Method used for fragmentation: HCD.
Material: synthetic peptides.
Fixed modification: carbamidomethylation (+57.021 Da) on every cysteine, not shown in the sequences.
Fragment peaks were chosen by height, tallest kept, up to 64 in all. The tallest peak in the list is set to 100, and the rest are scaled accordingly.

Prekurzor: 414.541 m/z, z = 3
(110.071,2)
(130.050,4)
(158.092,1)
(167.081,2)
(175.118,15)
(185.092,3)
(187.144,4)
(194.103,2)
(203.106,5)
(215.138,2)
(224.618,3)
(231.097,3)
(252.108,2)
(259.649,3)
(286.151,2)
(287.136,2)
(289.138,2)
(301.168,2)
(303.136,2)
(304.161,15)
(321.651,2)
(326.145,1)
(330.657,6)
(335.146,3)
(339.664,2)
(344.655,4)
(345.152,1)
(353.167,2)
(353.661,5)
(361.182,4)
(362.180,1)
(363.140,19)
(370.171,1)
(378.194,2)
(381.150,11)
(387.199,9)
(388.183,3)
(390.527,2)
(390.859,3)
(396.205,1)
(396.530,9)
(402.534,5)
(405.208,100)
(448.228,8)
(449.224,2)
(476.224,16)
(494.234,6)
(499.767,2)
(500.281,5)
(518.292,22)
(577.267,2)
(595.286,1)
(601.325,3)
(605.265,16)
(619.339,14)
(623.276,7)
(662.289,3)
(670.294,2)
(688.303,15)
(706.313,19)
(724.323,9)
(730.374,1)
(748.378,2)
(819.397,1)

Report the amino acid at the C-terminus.
Arginine, i.e. R.

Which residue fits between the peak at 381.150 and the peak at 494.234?
Between the peaks lies a gap of 113.084, matching leucine or isoleucine (L/I), for which the residue mass is 113.084.

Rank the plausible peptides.
- ENHIETLTER 99%

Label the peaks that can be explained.
* 110.07 = imm. H
* 158.09 = y1-NH3
* 175.12 = y1
* 187.14 = internal-TL-CO
* 194.10 = y3-H2O^2
* 203.11 = y3^2
* 215.14 = internal-TL
* 231.10 = internal-ET
* 252.11 = internal-NH
* 259.65 = y4^2
* 286.15 = y2-H2O
* 287.14 = y2-NH3
* 301.17 = y5-H2O^2
* 303.14 = b5-H2O^2
* 304.16 = y2
* 353.66 = b6-H2O^2
* 363.14 = b3-H2O
* 381.15 = b3
* 387.20 = y3-H2O
* 388.18 = y3-NH3
* 405.21 = y3
* 476.22 = b4-H2O
* 494.23 = b4
* 499.77 = y8^2
* 500.28 = y4-H2O
* 518.29 = y4
* 601.33 = y5-H2O
* 605.27 = b5-H2O
* 619.34 = y5
* 623.28 = b5
* 706.31 = b6-H2O
* 724.32 = b6
* 730.37 = y6-H2O
* 748.38 = y6
* 819.40 = b7-H2O

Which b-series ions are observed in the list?
b3, b4, b5 and b6.